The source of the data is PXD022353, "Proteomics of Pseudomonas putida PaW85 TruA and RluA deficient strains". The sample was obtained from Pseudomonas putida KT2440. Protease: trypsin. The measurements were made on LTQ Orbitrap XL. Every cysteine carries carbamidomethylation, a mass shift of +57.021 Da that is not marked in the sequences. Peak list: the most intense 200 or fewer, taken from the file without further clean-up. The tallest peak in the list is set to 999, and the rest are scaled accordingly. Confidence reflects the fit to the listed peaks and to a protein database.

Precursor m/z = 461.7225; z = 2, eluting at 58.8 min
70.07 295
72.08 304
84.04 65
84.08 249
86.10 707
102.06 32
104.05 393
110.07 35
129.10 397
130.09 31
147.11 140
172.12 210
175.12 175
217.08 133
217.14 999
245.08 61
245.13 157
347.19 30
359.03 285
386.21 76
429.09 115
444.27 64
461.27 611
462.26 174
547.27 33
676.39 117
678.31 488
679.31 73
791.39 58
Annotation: 147.11 y1, 347.19 y3, 547.27 y5, 678.31 y6, 791.39 y7, 245.13 b2, 129.10 y1-H2O, 130.09 y1-NH3, 217.14 a2, 84.04 imm. E-H2O, 84.08 imm. K-NH3, 86.10 imm. L/I, 102.06 imm. E, 104.05 imm. M, 679.31 y6 iso1
Best hit: MIMAEAEK (prob. 99%)
Modifications: none
Molecular formula: C38H67N9O13S2
Calculated mass: 921.4300 Da
Precursor mass error: +0.5 ppm
Share of listed intensity explained: 59%
Bonds covered: 5 of 7
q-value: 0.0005
From protein: Small ribosomal subunit protein uS17 (rpsQ, A0A1L7N6I2)
Protein's organism: Pseudomonas putida
Neutral mass: 921.430 Da